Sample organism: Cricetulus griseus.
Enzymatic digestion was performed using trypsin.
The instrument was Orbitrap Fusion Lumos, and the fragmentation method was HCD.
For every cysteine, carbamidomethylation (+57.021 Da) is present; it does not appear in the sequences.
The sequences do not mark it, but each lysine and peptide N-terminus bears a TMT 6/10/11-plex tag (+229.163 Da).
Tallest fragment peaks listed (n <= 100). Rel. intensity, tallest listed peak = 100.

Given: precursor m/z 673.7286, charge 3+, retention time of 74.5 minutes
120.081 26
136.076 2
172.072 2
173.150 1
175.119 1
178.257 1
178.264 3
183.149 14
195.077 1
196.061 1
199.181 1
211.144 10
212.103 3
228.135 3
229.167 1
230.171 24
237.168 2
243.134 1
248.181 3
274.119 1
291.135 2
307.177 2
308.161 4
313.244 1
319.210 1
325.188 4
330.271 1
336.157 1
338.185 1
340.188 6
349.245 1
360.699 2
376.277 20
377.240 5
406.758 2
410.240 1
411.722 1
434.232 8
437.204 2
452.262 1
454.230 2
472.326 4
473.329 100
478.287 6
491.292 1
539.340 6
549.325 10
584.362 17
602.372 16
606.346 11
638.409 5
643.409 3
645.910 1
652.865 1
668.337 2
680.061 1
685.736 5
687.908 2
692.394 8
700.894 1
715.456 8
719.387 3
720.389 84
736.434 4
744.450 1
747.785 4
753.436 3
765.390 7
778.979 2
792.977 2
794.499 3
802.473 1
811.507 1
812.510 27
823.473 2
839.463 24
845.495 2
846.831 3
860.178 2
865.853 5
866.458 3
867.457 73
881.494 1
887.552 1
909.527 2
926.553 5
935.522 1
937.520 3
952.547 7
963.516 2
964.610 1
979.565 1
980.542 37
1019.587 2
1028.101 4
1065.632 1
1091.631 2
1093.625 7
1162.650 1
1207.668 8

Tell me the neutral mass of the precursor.
2018.164 Da, the result of (m/z minus 1.00728) times 3.

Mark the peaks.
immonium F: 120.081
GN internal: 172.072
PL-28 internal: 183.149
PL internal: 211.144
NP internal: 212.103
IN internal: 228.135
whole tag: 230.171
y2^2: 237.168
LE internal: 243.134
INP internal: 325.188
PLE internal: 340.188
a1: 349.245
y1: 376.277
b1: 377.240
y5^2: 406.758
NPLE internal: 454.230
y2: 473.329
b2: 478.287
b3: 549.325
y3-18: 584.362
y3: 602.372
b4: 606.346
a5: 692.394
y4: 715.456
b5: 720.389
y5-18: 794.499
y5: 812.510
a6: 839.463
b6: 867.457
y6-17: 909.527
y6: 926.553
a7: 952.547
b7-17: 963.516
b7: 980.542
a8: 1065.632
b8: 1093.625
b9: 1207.668

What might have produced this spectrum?
FTAGNFLINPLEPK
Confidence: 99%
Alternative assignments: none in contention

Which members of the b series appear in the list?
b1, b2, b3, b4, b5, b6, b7, b8 and b9.